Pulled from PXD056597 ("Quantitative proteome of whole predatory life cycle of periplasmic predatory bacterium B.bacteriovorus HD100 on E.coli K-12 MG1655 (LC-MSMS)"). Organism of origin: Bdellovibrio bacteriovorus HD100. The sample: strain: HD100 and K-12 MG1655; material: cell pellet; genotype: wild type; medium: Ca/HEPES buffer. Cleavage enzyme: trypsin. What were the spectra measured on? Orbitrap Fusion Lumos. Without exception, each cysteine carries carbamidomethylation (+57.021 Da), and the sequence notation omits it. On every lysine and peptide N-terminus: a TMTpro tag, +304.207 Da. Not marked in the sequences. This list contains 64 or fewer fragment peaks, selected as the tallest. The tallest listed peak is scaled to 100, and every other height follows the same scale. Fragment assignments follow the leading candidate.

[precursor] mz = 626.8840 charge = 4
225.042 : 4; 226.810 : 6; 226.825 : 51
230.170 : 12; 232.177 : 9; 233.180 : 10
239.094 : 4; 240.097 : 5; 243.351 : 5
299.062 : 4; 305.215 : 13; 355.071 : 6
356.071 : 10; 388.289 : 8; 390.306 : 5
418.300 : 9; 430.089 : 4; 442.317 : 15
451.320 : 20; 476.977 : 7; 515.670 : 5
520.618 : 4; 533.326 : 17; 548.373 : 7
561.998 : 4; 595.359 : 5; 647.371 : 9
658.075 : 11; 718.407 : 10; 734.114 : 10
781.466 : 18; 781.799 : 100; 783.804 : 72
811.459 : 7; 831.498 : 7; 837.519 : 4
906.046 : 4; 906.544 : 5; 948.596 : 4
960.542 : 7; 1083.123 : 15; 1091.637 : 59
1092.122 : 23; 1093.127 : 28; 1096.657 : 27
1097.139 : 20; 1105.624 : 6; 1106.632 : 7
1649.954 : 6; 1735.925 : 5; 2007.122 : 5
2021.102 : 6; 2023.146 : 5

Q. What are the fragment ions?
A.
ion	m/z
y1 +K	451.320
y2 2+ +K	442.317
y5 3+ +KND	515.670
y6 2+ +E	837.519
y9 3+ +NAL	658.075
b1 +I	418.300
b2 +D	533.326
b3 +N	647.371
b4 +A	718.407
b5 +L	831.498
b6 +E	960.542
b9 2+ +KND	811.459
a1	390.306
tag ion	305.215

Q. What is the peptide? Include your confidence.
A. IDNALEKNDKK - 0.99